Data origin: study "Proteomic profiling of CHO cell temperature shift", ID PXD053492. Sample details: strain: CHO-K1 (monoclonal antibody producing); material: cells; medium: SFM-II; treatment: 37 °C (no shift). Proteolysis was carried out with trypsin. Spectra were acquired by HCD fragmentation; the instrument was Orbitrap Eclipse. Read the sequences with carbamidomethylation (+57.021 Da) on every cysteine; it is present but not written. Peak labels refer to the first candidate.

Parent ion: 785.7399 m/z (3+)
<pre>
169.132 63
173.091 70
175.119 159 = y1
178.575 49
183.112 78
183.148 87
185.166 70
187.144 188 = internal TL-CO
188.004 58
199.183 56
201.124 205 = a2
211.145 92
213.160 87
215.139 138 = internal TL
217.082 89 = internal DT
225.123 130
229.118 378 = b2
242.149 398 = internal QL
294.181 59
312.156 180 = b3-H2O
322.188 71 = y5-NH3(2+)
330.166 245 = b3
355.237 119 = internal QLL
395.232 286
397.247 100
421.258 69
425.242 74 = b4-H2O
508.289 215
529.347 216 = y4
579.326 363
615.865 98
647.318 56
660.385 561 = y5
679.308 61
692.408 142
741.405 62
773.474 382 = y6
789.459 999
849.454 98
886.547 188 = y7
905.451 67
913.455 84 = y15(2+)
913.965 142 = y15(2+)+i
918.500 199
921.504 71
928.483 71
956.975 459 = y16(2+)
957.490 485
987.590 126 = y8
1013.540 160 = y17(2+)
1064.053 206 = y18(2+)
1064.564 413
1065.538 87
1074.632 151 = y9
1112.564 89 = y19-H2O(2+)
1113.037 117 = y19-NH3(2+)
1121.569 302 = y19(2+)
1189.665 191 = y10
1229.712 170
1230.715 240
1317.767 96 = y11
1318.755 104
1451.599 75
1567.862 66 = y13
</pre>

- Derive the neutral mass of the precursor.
  2354.198 Da, found by subtracting 1.00728 from the m/z and multiplying the difference by 3.

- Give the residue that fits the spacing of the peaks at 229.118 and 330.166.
  The gap is 101.048, which matches threonine (T), residue mass 101.048.

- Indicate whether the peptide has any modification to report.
  No reportable modification.

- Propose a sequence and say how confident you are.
  LDTLSEESYKDSTLIMQLLR
Match confidence: very strong, 99%

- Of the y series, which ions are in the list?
  y1, y4, y5, y6, y7, y8, y9, y10, y11, y13, y15, y16, y17, y18 and y19.

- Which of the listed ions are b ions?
  b2 and b3.